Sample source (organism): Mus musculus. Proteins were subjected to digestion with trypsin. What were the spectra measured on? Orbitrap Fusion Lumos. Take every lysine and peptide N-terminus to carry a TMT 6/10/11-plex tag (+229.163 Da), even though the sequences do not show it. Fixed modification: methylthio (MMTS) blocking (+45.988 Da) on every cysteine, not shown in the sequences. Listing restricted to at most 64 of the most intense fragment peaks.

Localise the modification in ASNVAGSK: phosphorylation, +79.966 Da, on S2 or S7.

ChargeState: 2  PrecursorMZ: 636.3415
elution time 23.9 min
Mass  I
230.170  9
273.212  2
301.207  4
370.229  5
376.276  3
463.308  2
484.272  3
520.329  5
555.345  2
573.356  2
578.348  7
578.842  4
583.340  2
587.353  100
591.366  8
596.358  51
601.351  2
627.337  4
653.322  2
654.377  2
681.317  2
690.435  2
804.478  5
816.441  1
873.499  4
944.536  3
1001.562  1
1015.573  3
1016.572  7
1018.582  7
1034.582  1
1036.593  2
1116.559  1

A fit to y3 at 520.329, y4 at 591.366 and y6 at 804.478 is obtained with S2 and not with S7. site: S2 | peptide: AS(ph)NVAGSK.

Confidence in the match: very strong
Marked peaks:
m/z 230.17: intact tag
m/z 273.21: a1
m/z 301.21: b1
m/z 370.23: b2-H3PO4
m/z 376.28: y1
m/z 463.31: y2
m/z 484.27: b3-H3PO4
m/z 520.33: y3
m/z 573.36: y4-H2O
m/z 583.34: b4-H3PO4
m/z 587.35: precursor-H3PO4++
m/z 591.37: y4
m/z 627.34: precursor-H2O++
m/z 653.32: a4
m/z 654.38: b5-H3PO4
m/z 681.32: b4
m/z 690.44: y5
m/z 804.48: y6
m/z 873.50: y7-H3PO4